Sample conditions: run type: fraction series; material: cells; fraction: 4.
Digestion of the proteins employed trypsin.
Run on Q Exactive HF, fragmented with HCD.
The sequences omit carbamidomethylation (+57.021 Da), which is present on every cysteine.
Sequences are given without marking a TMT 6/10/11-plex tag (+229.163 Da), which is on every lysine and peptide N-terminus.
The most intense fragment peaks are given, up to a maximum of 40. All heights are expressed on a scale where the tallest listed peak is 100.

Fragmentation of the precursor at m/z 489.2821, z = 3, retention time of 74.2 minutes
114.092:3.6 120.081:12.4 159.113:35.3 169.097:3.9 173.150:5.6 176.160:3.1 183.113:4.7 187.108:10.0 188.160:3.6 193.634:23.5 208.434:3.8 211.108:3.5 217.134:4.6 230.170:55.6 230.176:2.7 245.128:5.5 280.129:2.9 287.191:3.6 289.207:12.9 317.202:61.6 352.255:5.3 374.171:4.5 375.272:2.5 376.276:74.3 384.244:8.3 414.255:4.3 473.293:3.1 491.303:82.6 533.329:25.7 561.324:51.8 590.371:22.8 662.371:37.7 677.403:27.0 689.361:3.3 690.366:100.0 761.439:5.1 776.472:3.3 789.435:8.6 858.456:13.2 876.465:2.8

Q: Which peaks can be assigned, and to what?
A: 376.276: y1 +K, 491.303: y2 +D, 590.371: y3 +V, 677.403: y4 +S, 776.472: y5 +V, 317.202: b1 +S, 414.255: b2 +P, 561.324: b3 +F, 690.366: b4 +E, 789.435: b5 +V, 876.465: b6 +S, 473.293: y2-H2O, 858.456: b6-H2O, 289.207: a1, 533.329: a3, 662.371: a4, 761.439: a5, 159.113: int VS-CO, 169.097: int VS-H2O, 187.108: int VS, 217.134: int PF-CO, 245.128: int PF, 374.171: int PFE, 120.081: imm. F, 230.170: intact tag

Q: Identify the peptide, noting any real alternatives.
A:
1. SPFEVSVDK (high, 99%)

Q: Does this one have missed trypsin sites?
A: No missed cleavages.